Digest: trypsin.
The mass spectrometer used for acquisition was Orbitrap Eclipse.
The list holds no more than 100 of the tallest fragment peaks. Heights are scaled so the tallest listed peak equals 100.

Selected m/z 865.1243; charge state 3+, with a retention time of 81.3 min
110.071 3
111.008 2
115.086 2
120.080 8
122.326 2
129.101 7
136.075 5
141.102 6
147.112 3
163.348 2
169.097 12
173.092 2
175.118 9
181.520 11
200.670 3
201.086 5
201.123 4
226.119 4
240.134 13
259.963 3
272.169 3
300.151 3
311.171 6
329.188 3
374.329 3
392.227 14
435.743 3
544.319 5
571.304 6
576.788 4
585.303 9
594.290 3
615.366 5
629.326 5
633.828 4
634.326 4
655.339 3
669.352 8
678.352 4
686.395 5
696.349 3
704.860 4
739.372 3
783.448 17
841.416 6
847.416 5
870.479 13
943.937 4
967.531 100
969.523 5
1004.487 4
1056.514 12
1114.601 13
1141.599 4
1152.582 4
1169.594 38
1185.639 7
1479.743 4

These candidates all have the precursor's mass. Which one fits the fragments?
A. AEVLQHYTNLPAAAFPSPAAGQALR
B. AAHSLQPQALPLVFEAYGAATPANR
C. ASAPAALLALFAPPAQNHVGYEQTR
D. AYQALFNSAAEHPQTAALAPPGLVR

Best fit: A
b and y ions matched: 21 for A, 4 for B, 1 for C and 1 for D.

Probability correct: 0.99
Ions assigned: 110.071 (immonium H), 120.080 (immonium F), 136.075 (immonium Y), 141.102 (internal PA-CO), 169.097 (internal PA), 173.092 (a2), 175.118 (y1), 201.086 (b2), 240.134 (internal PAA), 300.151 (b3), 311.171 (internal PAAA), 392.227 (y8(2+)), 435.743 (y9(2+)), 544.319 (y5), 576.788 (b10-NH3(2+)), 585.303 (b10(2+)), 633.828 (b11(2+)), 634.326 (b11(2+) M+1), 669.352 (b12(2+)), 678.352 (b6), 686.395 (y7), 696.349 (b13-NH3(2+)), 704.860 (b13(2+)), 783.448 (y8), 841.416 (b7), 870.479 (y9), 967.531 (y10), 1056.514 (b9), 1114.601 (y11), 1141.599 (a10), 1152.582 (b10-NH3), 1169.594 (b10), 1185.639 (y12), 1479.743 (b14)